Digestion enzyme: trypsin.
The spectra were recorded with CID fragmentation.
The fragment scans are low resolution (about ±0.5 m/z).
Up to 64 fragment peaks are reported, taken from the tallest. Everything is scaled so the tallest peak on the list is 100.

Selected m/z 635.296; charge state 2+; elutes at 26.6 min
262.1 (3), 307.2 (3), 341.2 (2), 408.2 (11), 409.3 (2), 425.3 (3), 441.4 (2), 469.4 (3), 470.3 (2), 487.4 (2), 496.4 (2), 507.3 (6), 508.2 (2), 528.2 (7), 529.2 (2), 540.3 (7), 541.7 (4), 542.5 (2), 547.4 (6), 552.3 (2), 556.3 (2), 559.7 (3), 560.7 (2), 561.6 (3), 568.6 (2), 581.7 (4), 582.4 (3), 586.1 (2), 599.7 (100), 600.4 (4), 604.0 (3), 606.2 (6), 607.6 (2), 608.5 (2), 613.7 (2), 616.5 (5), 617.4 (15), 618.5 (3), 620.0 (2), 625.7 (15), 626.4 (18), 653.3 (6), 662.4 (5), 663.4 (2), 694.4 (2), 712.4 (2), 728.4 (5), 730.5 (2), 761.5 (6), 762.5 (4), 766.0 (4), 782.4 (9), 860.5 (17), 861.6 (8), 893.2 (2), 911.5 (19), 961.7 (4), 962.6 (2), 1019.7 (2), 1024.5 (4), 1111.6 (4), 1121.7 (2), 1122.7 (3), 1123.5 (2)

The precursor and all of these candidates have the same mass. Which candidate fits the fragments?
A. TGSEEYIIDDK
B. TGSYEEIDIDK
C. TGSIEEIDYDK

C, i.e. TGSIEEIDYDK. The counts of b and y ions that match are 7 for A, 7 for B and 12 for C.

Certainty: 99%
Fragment ions: y2 (262.1) | y3 (425.3) | y4 (540.3) | y5 (653.3) | y6 (782.4) | y7 (911.5) | y8 (1024.5) | y9 (1111.6) | b6 (617.4) | b7 (730.5) | y3-NH3 (408.2) | b7-H2O (712.4) | precursor-H2O++ (626.4) | y3-NH3 M+1 (409.3) | b6 M+1 (618.5)